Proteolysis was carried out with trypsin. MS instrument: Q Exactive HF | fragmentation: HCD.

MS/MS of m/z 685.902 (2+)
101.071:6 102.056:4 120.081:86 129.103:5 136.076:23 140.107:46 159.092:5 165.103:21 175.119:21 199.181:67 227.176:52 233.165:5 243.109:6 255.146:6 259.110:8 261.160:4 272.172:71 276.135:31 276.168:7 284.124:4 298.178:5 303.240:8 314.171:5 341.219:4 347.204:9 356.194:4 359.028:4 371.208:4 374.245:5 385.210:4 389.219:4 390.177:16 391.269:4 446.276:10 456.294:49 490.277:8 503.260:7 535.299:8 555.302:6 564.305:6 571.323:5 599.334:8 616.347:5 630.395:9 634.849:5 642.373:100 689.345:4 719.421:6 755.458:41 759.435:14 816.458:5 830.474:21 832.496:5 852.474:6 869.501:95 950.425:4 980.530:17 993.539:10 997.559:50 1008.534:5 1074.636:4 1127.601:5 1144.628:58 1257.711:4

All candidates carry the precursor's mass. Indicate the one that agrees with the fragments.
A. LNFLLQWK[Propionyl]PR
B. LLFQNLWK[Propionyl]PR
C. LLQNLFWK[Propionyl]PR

B
A count of matched b and y ions gives 5 for A, 12 for B and 7 for C.

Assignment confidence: probable
Labelled peaks: immonium Q = 101.071 | immonium F = 120.081 | immonium W = 159.092 | y1 = 175.119 | a2 = 199.181 | b2 = 227.176 | int(LF-CO) = 233.165 | int(QN) = 243.109 | y2-NH3 = 255.146 | int(LF) = 261.160 | y2 = 272.172 | int(FQ) = 276.135 | int(QNL) = 356.194 | int(WK[Propionyl]) = 371.208 | b3 = 374.245 | int(LFQ) = 389.219 | int(FQN) = 390.177 | y3 = 456.294 | int(LFQN) = 503.260 | y8-NH3++ = 564.305 | b5 = 616.347 | y4 = 642.373 | y5 = 755.458 | y6-NH3 = 852.474 | y6 = 869.501 | y7-NH3 = 980.530 | y7 = 997.559 | y8-NH3 = 1127.601 | y8 = 1144.628 | y9 = 1257.711